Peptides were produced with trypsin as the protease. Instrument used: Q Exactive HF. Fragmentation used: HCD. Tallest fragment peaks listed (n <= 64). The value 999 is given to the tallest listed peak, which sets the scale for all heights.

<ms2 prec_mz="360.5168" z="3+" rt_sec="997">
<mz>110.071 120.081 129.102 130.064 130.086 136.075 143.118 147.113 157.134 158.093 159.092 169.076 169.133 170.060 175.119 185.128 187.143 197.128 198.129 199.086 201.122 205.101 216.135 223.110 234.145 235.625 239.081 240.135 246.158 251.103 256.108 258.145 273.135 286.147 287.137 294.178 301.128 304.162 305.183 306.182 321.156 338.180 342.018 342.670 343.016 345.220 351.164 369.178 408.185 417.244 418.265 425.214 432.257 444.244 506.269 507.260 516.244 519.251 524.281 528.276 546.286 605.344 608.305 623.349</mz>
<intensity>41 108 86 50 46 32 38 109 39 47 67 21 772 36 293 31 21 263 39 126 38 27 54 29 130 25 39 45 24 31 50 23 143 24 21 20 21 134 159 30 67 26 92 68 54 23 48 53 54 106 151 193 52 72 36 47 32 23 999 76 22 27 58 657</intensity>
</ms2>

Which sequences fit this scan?
EKEFEIER [secure]

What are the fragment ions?
imm(F) (120.081), y1-NH3 (158.093), y1 (175.119), b2-H2O (240.135), b2 (258.145), y2-H2O (286.147), y2-NH3 (287.137), y2 (304.162), y5-H2O^2 (338.180), b3-H2O (369.178), y3 (417.244), b4-H2O (516.244), y4-H2O (528.276), y4 (546.286)

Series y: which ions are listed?
y1, y2, y3 and y4.